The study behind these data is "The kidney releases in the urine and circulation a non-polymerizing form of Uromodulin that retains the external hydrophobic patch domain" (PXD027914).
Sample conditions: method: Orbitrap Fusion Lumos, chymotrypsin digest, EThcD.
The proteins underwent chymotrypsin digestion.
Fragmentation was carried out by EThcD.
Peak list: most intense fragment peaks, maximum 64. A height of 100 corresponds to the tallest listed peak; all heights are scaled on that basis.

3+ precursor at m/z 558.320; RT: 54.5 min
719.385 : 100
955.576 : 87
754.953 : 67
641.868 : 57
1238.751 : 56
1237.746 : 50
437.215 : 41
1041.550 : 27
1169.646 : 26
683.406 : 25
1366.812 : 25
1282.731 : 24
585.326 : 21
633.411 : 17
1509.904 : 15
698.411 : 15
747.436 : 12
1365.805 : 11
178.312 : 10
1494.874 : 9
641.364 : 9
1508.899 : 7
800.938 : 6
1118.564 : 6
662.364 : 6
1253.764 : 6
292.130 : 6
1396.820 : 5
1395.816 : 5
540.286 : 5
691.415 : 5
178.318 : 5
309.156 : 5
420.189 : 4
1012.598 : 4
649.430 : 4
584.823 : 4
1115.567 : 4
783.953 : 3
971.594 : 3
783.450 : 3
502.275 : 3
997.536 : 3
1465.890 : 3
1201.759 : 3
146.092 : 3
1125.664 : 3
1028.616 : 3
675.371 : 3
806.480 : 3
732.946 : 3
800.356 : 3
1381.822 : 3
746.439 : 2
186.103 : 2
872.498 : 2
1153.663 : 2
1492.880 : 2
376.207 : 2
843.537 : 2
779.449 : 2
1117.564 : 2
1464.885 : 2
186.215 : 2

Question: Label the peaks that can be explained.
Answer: 649.430 (y5); 843.537 (y7); 971.594 (y8); 1028.616 (y9); 1125.664 (y10); 1253.764 (y11); 1381.822 (y12); 691.415 (y12 2+); 633.411 (z5); 955.576 (z8); 1012.598 (z9); 1237.746 (z11); 1365.805 (z12); 683.406 (z12 2+); 747.436 (z13 2+); 292.130 (b2); 420.189 (b3); 746.439 (b13 2+); 309.156 (c2); 437.215 (c3); 662.364 (c5); 719.385 (c6); 1041.550 (c9); 1169.646 (c10); 585.326 (c10 2+); 1282.731 (c11); 641.868 (c11 2+); 1395.816 (c12); 698.411 (c12 2+); 1508.899 (c13); 754.953 (c13 2+); 1238.751 (z11+H); 1366.812 (z12+H); 1494.874 (z13+H); 1396.820 (c12 isotope)

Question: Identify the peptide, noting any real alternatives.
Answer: {"YQQKPGQPPKLLIY": "99%"}

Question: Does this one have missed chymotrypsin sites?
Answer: Total missed: 3 (after Y1, L11 and L12).

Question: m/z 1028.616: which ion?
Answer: Ion y9 is the peak at m/z 1028.616: the last 9 residues (GQPPKLLIY), charge 1+.

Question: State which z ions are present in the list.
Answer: z5, z8, z9, z11, z12 and z13.